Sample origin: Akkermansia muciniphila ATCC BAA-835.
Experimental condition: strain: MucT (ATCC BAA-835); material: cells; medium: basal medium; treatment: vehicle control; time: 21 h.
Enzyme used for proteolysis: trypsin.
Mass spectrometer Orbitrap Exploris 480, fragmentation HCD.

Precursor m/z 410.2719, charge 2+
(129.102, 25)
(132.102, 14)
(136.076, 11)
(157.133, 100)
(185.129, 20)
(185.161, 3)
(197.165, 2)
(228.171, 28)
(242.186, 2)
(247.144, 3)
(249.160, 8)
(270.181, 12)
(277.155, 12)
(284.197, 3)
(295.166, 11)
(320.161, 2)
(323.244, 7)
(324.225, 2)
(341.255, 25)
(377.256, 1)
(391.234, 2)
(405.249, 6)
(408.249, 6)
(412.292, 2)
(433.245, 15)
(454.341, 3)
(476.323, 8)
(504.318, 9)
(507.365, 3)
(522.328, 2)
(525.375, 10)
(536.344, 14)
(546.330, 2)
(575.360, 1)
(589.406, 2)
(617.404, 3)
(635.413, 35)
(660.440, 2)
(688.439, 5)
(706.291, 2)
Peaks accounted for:
132.102	y1 +I
295.166	y2 +Y
408.249	y3 +I
536.344	y4 +K
635.413	y5 +V
185.129	b2 +AI
284.197	b3 +V
412.292	b4 +K
525.375	b5 +I
688.439	b6 +Y
277.155	y2-18
507.365	b5-18
157.133	a2
660.440	a6
228.171	int(VK)
242.186	int(KI)
341.255	int(IVK)
405.249	int(KIY)
454.341	int(IVKI)
504.318	int(VKIY)
136.076	immonium Y
Putative peptide: AIVKIYI, probability 99%
Modifications: none
Elemental formula: C41H70N8O9
Calculated mass: 818.5266 Da
Explained intensity: 76%
Protein match: PpiC-type peptidyl-prolyl cis-trans isomerase (Amuc_0289, B2UMS5)
Location: 378-384